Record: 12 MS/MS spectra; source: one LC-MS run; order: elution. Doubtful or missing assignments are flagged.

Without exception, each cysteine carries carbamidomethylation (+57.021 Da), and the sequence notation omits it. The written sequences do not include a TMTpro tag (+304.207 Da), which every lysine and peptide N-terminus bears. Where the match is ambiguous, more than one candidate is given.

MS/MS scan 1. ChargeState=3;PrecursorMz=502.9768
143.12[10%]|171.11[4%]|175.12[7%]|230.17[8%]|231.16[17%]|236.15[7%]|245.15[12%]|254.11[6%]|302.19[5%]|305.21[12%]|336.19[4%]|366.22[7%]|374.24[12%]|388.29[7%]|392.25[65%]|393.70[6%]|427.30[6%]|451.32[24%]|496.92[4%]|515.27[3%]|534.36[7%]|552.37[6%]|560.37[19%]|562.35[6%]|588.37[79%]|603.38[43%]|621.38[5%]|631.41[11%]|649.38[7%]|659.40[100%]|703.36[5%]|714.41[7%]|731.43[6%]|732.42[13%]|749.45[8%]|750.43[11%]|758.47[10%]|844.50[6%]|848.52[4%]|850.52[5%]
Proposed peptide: SPVAVQS(-18.01)TK
Probability correct: 70%
Other contenders: SPVAVQST(-18.01)K, 20%
Fragment ions for the leading candidate: 451.32 -> y_1, 552.37 -> y_2, 621.38 -> y_3, 749.45 -> y_4, 848.52 -> y_5, 392.25 -> b_1, 588.37 -> b_3, 659.40 -> b_4, 758.47 -> b_5, 534.36 -> y_2-H2O, 603.38 -> y_3-H2O, 302.19 -> y_3-H2O^2+, 731.43 -> y_4-H2O, 732.42 -> y_4-NH3, 366.22 -> y_4-H2O^2+, 560.37 -> a_3, 631.41 -> a_4, 143.12 -> internal-VA-CO, 171.11 -> internal-VA, 305.21 -> intact tag

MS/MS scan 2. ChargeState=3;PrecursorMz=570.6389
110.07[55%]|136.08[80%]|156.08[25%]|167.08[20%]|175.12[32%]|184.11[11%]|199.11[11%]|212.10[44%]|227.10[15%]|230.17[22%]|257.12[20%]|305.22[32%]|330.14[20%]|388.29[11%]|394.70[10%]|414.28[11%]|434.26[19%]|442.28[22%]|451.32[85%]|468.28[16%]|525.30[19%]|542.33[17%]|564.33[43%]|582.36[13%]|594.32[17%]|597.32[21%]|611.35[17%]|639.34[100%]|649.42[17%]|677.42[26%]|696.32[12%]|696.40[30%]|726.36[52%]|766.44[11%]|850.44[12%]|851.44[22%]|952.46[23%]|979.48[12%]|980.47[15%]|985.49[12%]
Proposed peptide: YGNPNYGGMK as its M+1 isotope
Probability correct: 99%
Fragment ions: 451.32 -> y_1, 582.36 -> y_2, 696.40 -> y_4, 468.28 -> b_1, 525.30 -> b_2, 639.34 -> b_3, 850.44 -> b_5, 611.35 -> a_3, 136.08 -> imm Y, 305.22 -> intact tag, 851.44 -> b_5 isotope

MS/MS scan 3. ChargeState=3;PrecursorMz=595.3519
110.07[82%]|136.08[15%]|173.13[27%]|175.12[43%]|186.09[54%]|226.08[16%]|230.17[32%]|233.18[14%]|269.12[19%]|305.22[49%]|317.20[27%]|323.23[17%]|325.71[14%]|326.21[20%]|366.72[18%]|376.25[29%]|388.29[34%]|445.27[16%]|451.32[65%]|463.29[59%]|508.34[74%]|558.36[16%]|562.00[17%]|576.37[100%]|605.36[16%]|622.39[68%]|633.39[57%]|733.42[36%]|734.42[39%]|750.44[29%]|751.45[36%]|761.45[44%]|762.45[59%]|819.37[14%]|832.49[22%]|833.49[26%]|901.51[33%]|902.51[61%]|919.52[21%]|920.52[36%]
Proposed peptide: ASLGQASIQNGK as its M+2 isotope
Probability correct: 99%
Fragment ions: 451.32 -> y_1, 508.34 -> y_2, 622.39 -> y_3, 750.44 -> y_4, 376.25 -> b_1, 463.29 -> b_2, 576.37 -> b_3, 633.39 -> b_4, 761.45 -> b_5, 832.49 -> b_6, 919.52 -> b_7, 605.36 -> y_3-NH3, 733.42 -> y_4-NH3, 445.27 -> b_2-H2O, 558.36 -> b_3-H2O, 901.51 -> b_7-H2O, 186.09 -> internal-GQ, 305.22 -> intact tag, 734.42 -> y_4-NH3 isotope, 751.45 -> y_4 isotope, 762.45 -> b_5 isotope, 833.49 -> b_6 isotope, 902.51 -> b_7-H2O isotope, 920.52 -> b_7 isotope

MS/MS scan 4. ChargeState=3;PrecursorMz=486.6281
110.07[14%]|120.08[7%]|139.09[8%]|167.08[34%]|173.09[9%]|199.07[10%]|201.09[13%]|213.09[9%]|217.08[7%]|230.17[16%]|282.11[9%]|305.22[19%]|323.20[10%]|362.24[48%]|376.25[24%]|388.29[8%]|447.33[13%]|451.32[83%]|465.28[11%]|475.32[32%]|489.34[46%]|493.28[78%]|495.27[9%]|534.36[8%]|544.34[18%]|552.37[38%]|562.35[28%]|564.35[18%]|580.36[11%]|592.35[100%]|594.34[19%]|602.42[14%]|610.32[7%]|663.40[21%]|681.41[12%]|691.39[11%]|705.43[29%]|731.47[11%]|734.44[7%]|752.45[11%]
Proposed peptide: GMVIAETK as its M+1 isotope
Probability correct: 99%
Fragment ions: 451.32 -> y_1, 552.37 -> y_2, 681.41 -> y_3, 752.45 -> y_4, 362.24 -> b_1, 493.28 -> b_2, 592.35 -> b_3, 705.43 -> b_4, 534.36 -> y_2-H2O, 663.40 -> y_3-H2O, 734.44 -> y_4-H2O, 465.28 -> a_2, 564.35 -> a_3, 173.09 -> internal-AE-CO, 201.09 -> internal-AE, 305.22 -> intact tag

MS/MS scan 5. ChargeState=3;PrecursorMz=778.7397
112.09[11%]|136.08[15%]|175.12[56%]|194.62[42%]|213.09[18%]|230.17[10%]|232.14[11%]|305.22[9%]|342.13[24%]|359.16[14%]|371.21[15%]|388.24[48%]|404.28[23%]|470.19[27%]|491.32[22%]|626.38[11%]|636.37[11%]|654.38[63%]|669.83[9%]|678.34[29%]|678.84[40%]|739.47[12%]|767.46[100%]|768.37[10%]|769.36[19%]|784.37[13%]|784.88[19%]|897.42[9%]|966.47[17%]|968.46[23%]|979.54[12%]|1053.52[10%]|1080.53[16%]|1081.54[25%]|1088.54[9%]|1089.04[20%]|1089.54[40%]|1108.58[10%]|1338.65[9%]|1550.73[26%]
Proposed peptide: VSYIPDEQIAQGPEN(+0.98)GRR
Probability correct: 90%
Fragment ions: 175.12 -> y_1, 388.24 -> y_3, 194.62 -> y_3^2+, 678.34 -> y_12^2+, 784.37 -> y_14^2+, 404.28 -> b_1, 491.32 -> b_2, 654.38 -> b_3, 767.46 -> b_4, 979.54 -> b_6, 1108.58 -> b_7, 371.21 -> y_3-NH3, 768.37 -> y_7-H2O, 769.36 -> y_7-NH3, 897.42 -> y_8-NH3, 968.46 -> y_9-NH3, 1081.54 -> y_10-NH3, 1338.65 -> y_12-NH3, 1550.73 -> y_14-NH3, 636.37 -> b_3-H2O, 626.38 -> a_3, 739.47 -> a_4, 213.09 -> internal-PD, 342.13 -> internal-PDE, 470.19 -> internal-PDEQ, 112.09 -> imm R-NH3, 136.08 -> imm Y, 305.22 -> intact tag, 678.84 -> y_12^2+ isotope, 784.88 -> y_14^2+ isotope

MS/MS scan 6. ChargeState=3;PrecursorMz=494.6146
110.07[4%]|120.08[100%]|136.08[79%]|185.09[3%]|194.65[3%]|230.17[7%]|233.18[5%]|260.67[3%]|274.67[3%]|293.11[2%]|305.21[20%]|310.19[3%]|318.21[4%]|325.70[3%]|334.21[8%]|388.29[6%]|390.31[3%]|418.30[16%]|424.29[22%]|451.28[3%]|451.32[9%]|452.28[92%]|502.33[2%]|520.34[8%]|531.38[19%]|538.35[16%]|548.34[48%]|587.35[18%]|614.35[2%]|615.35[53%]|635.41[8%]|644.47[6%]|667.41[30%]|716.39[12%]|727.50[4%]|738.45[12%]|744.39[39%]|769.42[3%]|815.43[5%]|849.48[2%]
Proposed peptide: FYEAFS(-18.01)K
Probability correct: 85%
Other contenders: another sequence or form, 15%
Fragment ions: 451.32 -> y_1, 520.34 -> y_2, 260.67 -> y_2^2+, 667.41 -> y_3, 334.21 -> y_3^2+, 738.45 -> y_4, 452.28 -> b_1, 615.35 -> b_2, 744.39 -> b_3, 815.43 -> b_4, 502.33 -> y_2-H2O, 325.70 -> y_3-NH3^2+, 849.48 -> y_5-H2O, 424.29 -> a_1, 587.35 -> a_2, 716.39 -> a_3, 293.11 -> internal-YE, 120.08 -> imm F, 136.08 -> imm Y, 305.21 -> intact tag

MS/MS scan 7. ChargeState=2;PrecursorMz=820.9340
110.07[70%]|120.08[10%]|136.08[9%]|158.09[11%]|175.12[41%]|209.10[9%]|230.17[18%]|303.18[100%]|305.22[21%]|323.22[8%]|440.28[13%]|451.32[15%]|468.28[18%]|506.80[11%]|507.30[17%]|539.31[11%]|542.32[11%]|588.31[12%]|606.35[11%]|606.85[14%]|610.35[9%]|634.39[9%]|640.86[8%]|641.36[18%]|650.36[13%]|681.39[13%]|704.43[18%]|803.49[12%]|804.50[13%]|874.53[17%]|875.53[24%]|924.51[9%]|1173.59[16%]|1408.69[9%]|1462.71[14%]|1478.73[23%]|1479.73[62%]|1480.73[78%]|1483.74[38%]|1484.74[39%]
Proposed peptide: YAAALEEVADGAR as its M+1 isotope
Probability correct: 99%
Fragment ions: 175.12 -> y_1, 303.18 -> y_3, 588.31 -> y_6, 468.28 -> b_1, 539.31 -> b_2, 610.35 -> b_3, 681.39 -> b_4, 158.09 -> y_1-NH3, 440.28 -> a_1, 136.08 -> imm Y, 305.22 -> intact tag

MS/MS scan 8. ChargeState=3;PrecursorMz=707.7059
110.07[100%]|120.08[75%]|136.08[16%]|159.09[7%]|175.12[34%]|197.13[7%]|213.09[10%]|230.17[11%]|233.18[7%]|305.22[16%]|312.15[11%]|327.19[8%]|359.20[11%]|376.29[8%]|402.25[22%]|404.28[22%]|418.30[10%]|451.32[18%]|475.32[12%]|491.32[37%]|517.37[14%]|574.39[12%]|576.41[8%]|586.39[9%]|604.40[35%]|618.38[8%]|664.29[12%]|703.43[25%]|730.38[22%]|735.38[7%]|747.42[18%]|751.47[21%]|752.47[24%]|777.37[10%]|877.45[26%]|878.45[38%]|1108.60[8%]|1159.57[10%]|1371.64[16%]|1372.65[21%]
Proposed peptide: VSIFPDSGHFNVDNIR
Probability correct: 99%
Fragment ions: 175.12 -> y_1, 402.25 -> y_3, 730.38 -> y_6, 877.45 -> y_7, 404.28 -> b_1, 491.32 -> b_2, 604.40 -> b_3, 751.47 -> b_4, 586.39 -> b_3-H2O, 376.29 -> a_1, 576.41 -> a_3, 213.09 -> internal-PD, 110.07 -> imm H, 120.08 -> imm F, 305.22 -> intact tag

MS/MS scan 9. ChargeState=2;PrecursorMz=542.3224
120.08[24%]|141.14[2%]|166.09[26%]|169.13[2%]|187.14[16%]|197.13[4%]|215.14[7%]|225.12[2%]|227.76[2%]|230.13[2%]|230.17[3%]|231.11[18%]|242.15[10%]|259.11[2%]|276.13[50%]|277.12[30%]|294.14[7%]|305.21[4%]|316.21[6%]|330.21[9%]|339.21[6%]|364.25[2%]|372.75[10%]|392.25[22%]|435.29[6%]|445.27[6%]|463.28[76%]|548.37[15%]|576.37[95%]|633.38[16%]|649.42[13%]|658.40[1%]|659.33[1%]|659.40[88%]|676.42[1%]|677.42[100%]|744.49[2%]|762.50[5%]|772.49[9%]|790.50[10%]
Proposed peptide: SALTLQF
Probability correct: 85%
Other contenders: SALTIQF, 15%
Fragment ions for the leading candidate: 166.09 -> y_1, 294.14 -> y_2, 392.25 -> b_1, 463.28 -> b_2, 576.37 -> b_3, 677.42 -> b_4, 790.50 -> b_5, 276.13 -> y_2-H2O, 277.12 -> y_2-NH3, 445.27 -> b_2-H2O, 659.40 -> b_4-H2O, 772.49 -> b_5-H2O, 364.25 -> a_1, 435.29 -> a_2, 548.37 -> a_3, 649.42 -> a_4, 762.50 -> a_5, 187.14 -> internal-LT-CO, 197.13 -> internal-LT-H2O, 215.14 -> internal-LT, 242.15 -> internal-LQ, 120.08 -> imm F, 305.21 -> intact tag

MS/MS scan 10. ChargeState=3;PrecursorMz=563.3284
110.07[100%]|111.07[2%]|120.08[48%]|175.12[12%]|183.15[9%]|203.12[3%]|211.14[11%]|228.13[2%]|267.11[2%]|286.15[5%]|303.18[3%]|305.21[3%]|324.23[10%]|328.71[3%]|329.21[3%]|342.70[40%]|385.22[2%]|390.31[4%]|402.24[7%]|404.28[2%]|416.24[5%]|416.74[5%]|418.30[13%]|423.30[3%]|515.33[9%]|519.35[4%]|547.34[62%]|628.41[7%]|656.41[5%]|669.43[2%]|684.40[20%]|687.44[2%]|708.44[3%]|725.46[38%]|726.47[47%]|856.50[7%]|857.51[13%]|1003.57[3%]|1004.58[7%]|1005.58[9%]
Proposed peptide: IEHFMPLLVQR as its M+1 isotope
Probability correct: 99%
Fragment ions: 175.12 -> y_1, 303.18 -> y_2, 402.24 -> y_3, 515.33 -> y_4, 628.41 -> y_5, 725.46 -> y_6, 856.50 -> y_7, 1003.57 -> y_8, 418.30 -> b_1, 547.34 -> b_2, 684.40 -> b_3, 342.70 -> b_3^2+, 416.24 -> b_4^2+, 286.15 -> y_2-NH3, 385.22 -> y_3-NH3, 708.44 -> y_6-NH3, 390.31 -> a_1, 519.35 -> a_2, 656.41 -> a_3, 183.15 -> internal-PL-CO, 211.14 -> internal-PL, 228.13 -> internal-VQ, 267.11 -> internal-EH, 324.23 -> internal-PLL, 423.30 -> internal-PLLV, 110.07 -> imm H, 120.08 -> imm F, 305.21 -> intact tag, 416.74 -> b_4^2+ isotope, 726.47 -> y_6 isotope, 857.51 -> y_7 isotope, 1004.58 -> y_8 isotope

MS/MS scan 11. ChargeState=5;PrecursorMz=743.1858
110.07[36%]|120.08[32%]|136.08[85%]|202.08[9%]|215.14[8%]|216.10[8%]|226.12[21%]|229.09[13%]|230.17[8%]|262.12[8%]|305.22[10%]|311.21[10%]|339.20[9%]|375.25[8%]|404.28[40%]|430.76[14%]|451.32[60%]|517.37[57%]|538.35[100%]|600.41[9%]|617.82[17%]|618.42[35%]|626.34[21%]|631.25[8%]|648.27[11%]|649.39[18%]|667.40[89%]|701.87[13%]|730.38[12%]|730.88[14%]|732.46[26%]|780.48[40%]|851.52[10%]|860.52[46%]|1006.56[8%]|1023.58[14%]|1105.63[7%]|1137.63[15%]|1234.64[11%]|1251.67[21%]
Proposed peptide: VITNQYNNPAGLYSSENISNFNNALESK as its M+2 isotope
Probability correct: 70%
Other contenders: VITNQYNNPAGLYSSENISN(+0.98)FNNALESK as its M+1 isotope, 5%; VITNQYNNPAGLYSSEN(+0.98)ISNFNNALESK as its M+1 isotope, 5%; VITNQYNNPAGLYSSENISNFN(+0.98)NALESK as its M+1 isotope, 5%; another sequence or form, 15%
Fragment ions for the leading candidate: 451.32 -> y_1, 538.35 -> y_2, 667.40 -> y_3, 780.48 -> y_4, 851.52 -> y_5, 404.28 -> b_1, 517.37 -> b_2, 618.42 -> b_3, 732.46 -> b_4, 860.52 -> b_5, 1023.58 -> b_6, 1137.63 -> b_7, 1251.67 -> b_8, 649.39 -> y_3-H2O, 600.41 -> b_3-H2O, 1006.56 -> b_6-NH3, 1234.64 -> b_8-NH3, 202.08 -> internal-SN, 215.14 -> internal-IT, 216.10 -> internal-TN, 226.12 -> internal-PAG, 229.09 -> internal-NN, 262.12 -> internal-NF, 339.20 -> internal-PAGL, 120.08 -> imm F, 136.08 -> imm Y, 305.22 -> intact tag

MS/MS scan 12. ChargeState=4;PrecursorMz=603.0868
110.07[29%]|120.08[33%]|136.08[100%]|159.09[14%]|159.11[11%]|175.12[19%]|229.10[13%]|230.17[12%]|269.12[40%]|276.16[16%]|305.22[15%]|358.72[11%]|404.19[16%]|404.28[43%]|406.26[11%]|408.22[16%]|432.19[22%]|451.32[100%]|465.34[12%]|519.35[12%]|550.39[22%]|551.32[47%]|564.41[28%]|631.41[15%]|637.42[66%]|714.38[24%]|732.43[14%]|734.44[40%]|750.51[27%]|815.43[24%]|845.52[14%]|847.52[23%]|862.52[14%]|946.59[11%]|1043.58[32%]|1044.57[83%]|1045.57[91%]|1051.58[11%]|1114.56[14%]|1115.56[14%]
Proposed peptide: VM(+15.99)YTPMAPGNYLISVK as its M+1 isotope
Probability correct: 98%
Fragment ions: 451.32 -> y_1, 550.39 -> y_2, 637.42 -> y_3, 750.51 -> y_4, 404.28 -> b_1, 551.32 -> b_2, 714.38 -> b_3, 815.43 -> b_4, 1114.56 -> b_7, 229.10 -> internal-PM, 269.12 -> internal-PGN, 432.19 -> internal-PGNY, 136.08 -> imm Y, 305.22 -> intact tag, 1115.56 -> b_7 isotope

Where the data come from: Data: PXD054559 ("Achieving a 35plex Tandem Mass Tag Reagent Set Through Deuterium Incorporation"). Organism(s): Homo sapiens. Conditions of this sample: material: cells. Digest: trypsin. The peptide ions were fragmented by HCD.